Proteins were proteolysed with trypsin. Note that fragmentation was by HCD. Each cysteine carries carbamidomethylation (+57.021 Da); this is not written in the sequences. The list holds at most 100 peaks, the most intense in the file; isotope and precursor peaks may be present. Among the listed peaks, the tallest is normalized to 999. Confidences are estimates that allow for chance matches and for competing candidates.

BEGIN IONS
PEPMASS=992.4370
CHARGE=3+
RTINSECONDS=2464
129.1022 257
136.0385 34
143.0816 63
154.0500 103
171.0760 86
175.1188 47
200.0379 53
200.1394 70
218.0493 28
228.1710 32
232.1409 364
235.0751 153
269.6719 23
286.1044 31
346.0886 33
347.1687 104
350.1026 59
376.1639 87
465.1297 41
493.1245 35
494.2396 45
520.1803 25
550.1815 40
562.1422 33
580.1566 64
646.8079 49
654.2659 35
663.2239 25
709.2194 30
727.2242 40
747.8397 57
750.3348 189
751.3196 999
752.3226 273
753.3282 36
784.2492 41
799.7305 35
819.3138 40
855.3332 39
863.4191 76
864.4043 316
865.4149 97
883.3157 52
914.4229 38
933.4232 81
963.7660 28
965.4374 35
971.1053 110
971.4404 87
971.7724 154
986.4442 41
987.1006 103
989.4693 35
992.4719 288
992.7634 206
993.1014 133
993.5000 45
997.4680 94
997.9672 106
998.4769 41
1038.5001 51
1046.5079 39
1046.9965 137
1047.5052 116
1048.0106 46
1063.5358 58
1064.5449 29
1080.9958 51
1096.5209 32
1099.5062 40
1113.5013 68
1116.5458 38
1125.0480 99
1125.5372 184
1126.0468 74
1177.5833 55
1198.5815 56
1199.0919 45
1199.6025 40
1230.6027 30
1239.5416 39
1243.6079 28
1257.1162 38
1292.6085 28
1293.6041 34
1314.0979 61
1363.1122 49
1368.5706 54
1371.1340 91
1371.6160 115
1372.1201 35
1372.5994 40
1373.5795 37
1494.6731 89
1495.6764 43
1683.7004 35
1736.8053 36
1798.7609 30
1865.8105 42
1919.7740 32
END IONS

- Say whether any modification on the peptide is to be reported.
  Yes; oxidation on M2 and deamidation on N24.

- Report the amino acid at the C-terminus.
  R (arginine).

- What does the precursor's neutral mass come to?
  2974.289 Da [(m/z − 1.00728) × 3].

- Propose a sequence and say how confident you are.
  #1 SM[Oxidation]DDDFGVVKEEISDDNAKLPCFN[Deamidated]GR	almost certain

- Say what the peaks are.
  171.0760 is b2-CH4SO | 175.1188 is y1 | 200.1394 is int(AK) | 228.1710 is int(VK) | 232.1409 is y2 | 235.0751 is b2 | 286.1044 is b3-CH4SO | 346.0886 is int(DDD) | 347.1687 is y3 | 350.1026 is b3 | 376.1639 is y6^2 | 465.1297 is b4 | 493.1245 is int(M[Oxidation]DDD) | 494.2396 is y4 | 562.1422 is b5-H2O | 580.1566 is b5 | 646.8079 is y11^2 | 654.2659 is y5 | 663.2239 is b6-CH4SO | 709.2194 is b6-H2O | 727.2242 is b6 | 747.8397 is y13^2 | 751.3196 is y6 | 752.3226 is y6 M+1 | 753.3282 is y6 M+2 | 784.2492 is b7 | 819.3138 is b8-CH4SO | 864.4043 is y7 | 865.4149 is y7 M+1 | 883.3157 is b8 | 914.4229 is y24^3 | 933.4232 is y16^2 | 971.1053 is p-CH4SO^3 | 971.4404 is p-CH4SO^3 M+1 | 971.7724 is p-CH4SO^3 M+2 | 986.4442 is p-H2O^3 | 997.4680 is y17^2 | 997.9672 is y17^2 M+1 | 998.4769 is y17^2 M+2 | 1038.5001 is y18-NH3^2 | 1046.5079 is y9-NH3 | 1046.9965 is y18^2 | 1047.5052 is y18^2 M+1 | 1048.0106 is y18^2 M+2 | 1063.5358 is y9 | 1064.5449 is y9 M+1 | 1116.5458 is y20-NH3^2 | 1125.0480 is y20^2 | 1177.5833 is y10 | 1198.5815 is y21^2 | 1199.0919 is y21^2 M+1 | 1199.6025 is y21^2 M+2 | 1292.6085 is y11 | 1293.6041 is y11 M+1 | 1368.5706 is b12 | 1371.1340 is y24^2 | 1372.5994 is b24^2 | 1494.6731 is y13 | 1495.6764 is y13 M+1 | 1683.7004 is b15 | 1736.8053 is y15